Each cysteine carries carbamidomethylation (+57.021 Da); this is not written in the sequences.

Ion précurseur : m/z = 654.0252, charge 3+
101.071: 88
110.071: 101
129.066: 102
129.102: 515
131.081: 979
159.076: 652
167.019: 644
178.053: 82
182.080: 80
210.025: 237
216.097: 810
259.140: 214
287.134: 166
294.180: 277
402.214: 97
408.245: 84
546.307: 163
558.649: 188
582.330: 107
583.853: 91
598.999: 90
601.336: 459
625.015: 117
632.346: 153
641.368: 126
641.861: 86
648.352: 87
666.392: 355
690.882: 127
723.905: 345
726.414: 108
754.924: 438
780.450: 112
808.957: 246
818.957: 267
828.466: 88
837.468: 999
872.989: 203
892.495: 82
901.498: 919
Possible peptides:
#1 SAGAGGIDGKPRTSPKSVKF (prob. 90%)
Calculated monoisotopic mass: 1959.0538 Da | Mass error: -0.0 ppm | Matched intensity: 67% | Backbone bonds with an ion: 9 of 19 | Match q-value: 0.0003 | Neutral mass: 1959.054 Da | Cleavage: one end was not made by the enzyme | Order not shown by the fragments: G9-V18, K19-F20
Ion assignments:
* 101.071 = int(AG-CO)
* 129.066 = int(AG)
* 131.081 = a2
* 159.076 = b2
* 216.097 = b3
* 259.140 = a4
* 287.134 = b4
* 294.180 = y2
* 582.330 = y17³⁺
* 601.336 = y18³⁺
* 625.015 = y19³⁺
* 648.352 = parent-NH3³⁺
* 666.392 = y12²⁺
* 723.905 = y13²⁺
* 780.450 = y14²⁺
* 808.957 = y15²⁺
* 828.466 = y16-H2O²⁺
* 837.468 = y16²⁺
* 872.989 = y17²⁺
* 892.495 = y18-H2O²⁺
* 901.498 = y18²⁺

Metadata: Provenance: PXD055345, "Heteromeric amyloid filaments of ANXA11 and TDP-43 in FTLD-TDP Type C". The sample originates from Homo sapiens. Cleaved with chymotrypsin. Spectra were acquired by HCD fragmentation; the instrument was Q Exactive Plus.